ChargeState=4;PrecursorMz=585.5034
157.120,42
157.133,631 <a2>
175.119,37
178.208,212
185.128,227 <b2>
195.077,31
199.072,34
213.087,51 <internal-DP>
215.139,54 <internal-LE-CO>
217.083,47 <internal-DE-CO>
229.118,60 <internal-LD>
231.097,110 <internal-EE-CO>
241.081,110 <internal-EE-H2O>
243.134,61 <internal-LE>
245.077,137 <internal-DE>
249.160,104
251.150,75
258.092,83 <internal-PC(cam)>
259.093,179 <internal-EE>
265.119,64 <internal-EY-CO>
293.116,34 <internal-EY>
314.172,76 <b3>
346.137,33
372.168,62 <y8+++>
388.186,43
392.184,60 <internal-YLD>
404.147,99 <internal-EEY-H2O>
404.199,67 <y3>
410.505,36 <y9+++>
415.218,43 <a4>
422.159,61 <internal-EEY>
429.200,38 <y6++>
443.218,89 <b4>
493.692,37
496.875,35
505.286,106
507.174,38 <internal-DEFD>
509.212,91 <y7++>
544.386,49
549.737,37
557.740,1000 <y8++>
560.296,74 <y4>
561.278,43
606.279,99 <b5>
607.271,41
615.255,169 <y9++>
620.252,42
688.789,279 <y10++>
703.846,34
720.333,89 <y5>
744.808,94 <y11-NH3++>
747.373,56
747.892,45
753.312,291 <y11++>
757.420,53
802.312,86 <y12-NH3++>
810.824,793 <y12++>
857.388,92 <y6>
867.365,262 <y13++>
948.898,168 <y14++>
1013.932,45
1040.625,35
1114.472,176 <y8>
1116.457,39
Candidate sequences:
1. ALEEYLDEFDPC(cam)HC(cam)RPC(cam)K (almost certain, 99%)
Modified residues: carbamidomethylation on C12, carbamidomethylation on C14 and carbamidomethylation on C17
Calculated monoisotopic mass: 2337.9817 Da
Mass error: +1.2 ppm
Intensity explained: 83%
Cleavages seen: 14 of 17
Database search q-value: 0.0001
Protein's organism: Macaca mulatta
Precursor neutral mass: 2337.984 Da
Residues whose order the peaks leave open: A1-L2, P16-K18

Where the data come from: Sampled organism(s): Macaca mulatta. Recorded for this sample: material: depleted plasma; health: cortical injury of primary motor cortex; time: 14 days after injury (before second infusion). The digestion used trypsin. Run on Orbitrap Fusion Lumos, fragmented with HCD.